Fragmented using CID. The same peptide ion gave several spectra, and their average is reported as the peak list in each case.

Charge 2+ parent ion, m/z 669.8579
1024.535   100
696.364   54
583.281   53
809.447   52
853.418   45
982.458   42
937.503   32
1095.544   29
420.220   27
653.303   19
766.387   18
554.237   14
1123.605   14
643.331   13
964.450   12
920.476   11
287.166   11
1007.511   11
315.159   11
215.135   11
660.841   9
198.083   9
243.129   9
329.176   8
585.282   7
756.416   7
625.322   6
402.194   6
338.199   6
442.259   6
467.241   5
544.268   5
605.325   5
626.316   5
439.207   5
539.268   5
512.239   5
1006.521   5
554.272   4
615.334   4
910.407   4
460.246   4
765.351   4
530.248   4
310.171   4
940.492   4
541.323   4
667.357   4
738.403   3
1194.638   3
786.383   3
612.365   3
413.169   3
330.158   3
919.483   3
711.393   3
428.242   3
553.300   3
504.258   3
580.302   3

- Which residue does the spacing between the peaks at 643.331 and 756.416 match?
  A gap of 113.085 fits leucine or isoleucine (L/I), residue mass 113.084.

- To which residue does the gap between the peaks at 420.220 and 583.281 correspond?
  The spacing of 163.061 matches tyrosine (Y), whose residue mass is 163.063.

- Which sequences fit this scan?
  1) GSAVSQLLYC[Carbamidomethyl]IK [99%]

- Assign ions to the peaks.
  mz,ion
198.083,b3-H2O
287.166,a4
315.159,b4
329.176,SQL internal
402.194,b5
420.220,y3
428.242,VSQL internal
442.259,SQLL internal
504.258,y8-NH3++
512.239,b6-H2O
530.248,b6
553.300,y9-H2O++
583.281,y4
615.334,a7
625.322,b7-H2O
626.316,b7-H2O 13C
643.331,b7
660.841,p-H2O++
696.364,y5
738.403,b8-H2O
756.416,b8
809.447,y6
919.483,b9
920.476,y7-NH3
937.503,y7
1006.521,y8-H2O
1007.511,y8-NH3
1024.535,y8
1123.605,y9
1194.638,y10

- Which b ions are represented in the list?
  b4, b5, b6, b7, b8 and b9.